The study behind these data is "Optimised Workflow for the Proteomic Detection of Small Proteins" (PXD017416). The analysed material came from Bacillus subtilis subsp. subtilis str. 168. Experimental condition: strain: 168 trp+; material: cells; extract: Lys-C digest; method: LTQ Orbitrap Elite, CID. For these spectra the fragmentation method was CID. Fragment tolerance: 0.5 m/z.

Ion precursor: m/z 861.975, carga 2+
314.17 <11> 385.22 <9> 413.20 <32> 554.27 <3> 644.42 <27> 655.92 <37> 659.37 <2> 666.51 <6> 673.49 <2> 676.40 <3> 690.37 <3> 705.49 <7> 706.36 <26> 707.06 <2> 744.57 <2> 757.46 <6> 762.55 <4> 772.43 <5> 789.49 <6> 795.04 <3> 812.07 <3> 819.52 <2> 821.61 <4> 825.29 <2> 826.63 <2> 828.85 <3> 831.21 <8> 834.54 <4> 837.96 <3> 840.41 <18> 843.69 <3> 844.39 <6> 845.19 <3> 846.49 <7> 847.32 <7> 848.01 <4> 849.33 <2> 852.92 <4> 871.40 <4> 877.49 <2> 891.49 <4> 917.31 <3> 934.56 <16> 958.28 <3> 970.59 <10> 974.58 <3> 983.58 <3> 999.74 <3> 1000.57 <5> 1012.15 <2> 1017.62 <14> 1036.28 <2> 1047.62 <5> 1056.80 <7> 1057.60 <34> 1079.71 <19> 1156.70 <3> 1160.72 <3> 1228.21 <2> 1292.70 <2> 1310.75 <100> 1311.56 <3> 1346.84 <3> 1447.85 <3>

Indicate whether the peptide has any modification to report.
Yes, modified as follows: carbamylation on the N-terminus.

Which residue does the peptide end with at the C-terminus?
Lysine [K].

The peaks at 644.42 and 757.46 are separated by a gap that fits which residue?
Taking the difference yields 113.04, in agreement with leucine or isoleucine (L/I), residue mass 113.08.

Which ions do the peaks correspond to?
y6 = 644.42 | y7 +L = 757.46 | y9 +VN = 970.59 | y10 +S = 1057.60 | y11 +V = 1156.70 | y13 +PG = 1310.75 | y13^2 = 655.92 | y14^2 +V = 705.49 | y15^2 +N = 762.55 | y16^2 +V = 812.07 | b3 +[Carbamyl]-GVN = 314.17 | b4 +V = 413.20 | b7 +PGV = 666.51 | b11 = 1079.71 | b14 +PGI = 1346.84 | b15 +T = 1447.85 | y13-H2O = 1292.70 | b9-H2O = 834.54 | a4 = 385.22 | y13 M+1 = 1311.56

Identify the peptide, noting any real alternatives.
[Carbamyl]-GVNVPGVSVNLPGITEK (high, 90%)

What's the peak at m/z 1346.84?
At m/z 1346.84 the ion is b14, which denotes the first 14 residues (GVNVPGVSVNLPGI), charge 1+.

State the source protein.
Pyruvate kinase (pyk, P80885), residues 157 to 173.